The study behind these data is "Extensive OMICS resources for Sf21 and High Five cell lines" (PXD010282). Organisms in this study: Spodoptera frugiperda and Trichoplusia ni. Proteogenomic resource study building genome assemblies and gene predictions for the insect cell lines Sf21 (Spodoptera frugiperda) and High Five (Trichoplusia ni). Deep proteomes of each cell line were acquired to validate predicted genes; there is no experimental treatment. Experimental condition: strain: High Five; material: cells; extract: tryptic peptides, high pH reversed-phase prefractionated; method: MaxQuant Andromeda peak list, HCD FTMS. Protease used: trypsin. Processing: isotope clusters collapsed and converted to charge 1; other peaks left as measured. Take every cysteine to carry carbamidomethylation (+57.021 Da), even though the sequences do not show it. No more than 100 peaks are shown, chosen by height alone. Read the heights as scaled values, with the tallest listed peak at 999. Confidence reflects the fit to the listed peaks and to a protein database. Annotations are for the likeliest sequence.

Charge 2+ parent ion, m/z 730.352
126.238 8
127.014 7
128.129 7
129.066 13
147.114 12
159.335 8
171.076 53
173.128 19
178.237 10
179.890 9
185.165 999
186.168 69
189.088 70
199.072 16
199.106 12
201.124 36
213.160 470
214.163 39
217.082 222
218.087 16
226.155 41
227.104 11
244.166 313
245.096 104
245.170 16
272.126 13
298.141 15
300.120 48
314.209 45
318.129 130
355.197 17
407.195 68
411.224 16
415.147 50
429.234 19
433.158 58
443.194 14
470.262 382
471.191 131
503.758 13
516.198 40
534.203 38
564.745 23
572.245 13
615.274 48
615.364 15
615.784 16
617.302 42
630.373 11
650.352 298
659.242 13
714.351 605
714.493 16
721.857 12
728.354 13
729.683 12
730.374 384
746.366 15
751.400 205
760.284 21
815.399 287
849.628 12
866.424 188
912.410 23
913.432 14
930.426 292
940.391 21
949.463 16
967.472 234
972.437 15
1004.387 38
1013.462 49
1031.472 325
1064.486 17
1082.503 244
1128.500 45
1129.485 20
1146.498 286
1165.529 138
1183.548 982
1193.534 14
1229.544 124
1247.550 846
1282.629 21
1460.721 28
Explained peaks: y1 147.11, y2 244.17, y4 470.26, y5 617.30, y6 714.35, y7 815.40, y8 930.43, y9 1031.47, y10 1146.50, y11 1247.55, b2 213.16, b3 314.21, b4 429.23, b7 746.37, y2-H2O 226.16, y3-H2O 355.20, y6-CH4SO 650.35, y7-CH4SO 751.40, y8-CH4SO 866.42, y8-H2O 912.41, y9-CH4SO 967.47, y9-H2O 1013.46, y10-CH4SO 1082.50, y10-H2O 1128.50, y10-H2O^2 564.75, y11-CH4SO 1183.55, y11-H2O 1229.54, y11-H2O^2 615.27, b4-H2O 411.22, b7-H2O 728.35, b9-H2O 972.44, a2 185.17, internal VT-CO 173.13, internal TD-CO 189.09, internal TD-H2O 199.07, internal TP 199.11, internal VT 201.12, internal TD 217.08, internal PE 227.10, internal PM[+15.9949] 245.10, internal TDT-H2O 300.12, internal TDT 318.13, internal TDTD 433.16, internal TPM[+15.9949]P 443.19, internal PM[+15.9949]PE 471.19, a2 iso1 186.17, b2 iso1 214.16, internal TD iso1 218.09, y2 iso1 245.17
First choice: LVTDTDTPM[+15.9949]PEPK 98%
Elemental formula: C62H102N14O24S
Calculated mass: 1458.6912 Da
Explained intensity: 88%
Bond coverage: 10 of 12
From protein: SUMO-activating enzyme subunit (LOC113497701, A0A7E5VY37)
Location: 536-548
Stretches of unproven order: L1-V2, P10-E11